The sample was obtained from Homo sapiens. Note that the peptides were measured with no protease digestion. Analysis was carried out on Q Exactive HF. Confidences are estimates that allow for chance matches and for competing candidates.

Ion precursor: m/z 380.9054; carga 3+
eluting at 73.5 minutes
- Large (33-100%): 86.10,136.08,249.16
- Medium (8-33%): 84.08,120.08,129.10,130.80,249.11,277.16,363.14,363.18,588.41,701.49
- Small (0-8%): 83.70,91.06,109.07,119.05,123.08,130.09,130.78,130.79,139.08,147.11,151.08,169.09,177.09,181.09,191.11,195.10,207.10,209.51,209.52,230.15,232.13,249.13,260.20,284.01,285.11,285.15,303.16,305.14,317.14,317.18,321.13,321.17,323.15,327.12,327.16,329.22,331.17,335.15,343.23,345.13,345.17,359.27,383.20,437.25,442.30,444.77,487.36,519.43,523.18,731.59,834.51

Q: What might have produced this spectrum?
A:
1) YLYITKVLK [firm, 99%]

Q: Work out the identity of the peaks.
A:
84.08 immonium K-17
86.10 immonium L/I
129.10 y1-18
130.09 y1-17
136.08 immonium Y
147.11 y1
230.15 TK internal
249.16 a2
260.20 y2
277.16 b2
329.22 TKV internal
343.23 ITK internal
359.27 y3
442.30 ITKV internal
487.36 y4
588.41 y5
701.49 y6

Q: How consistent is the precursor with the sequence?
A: The computed m/z is 380.9058; the error is therefore -0.9 ppm.

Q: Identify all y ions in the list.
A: y1, y2, y3, y4, y5 and y6.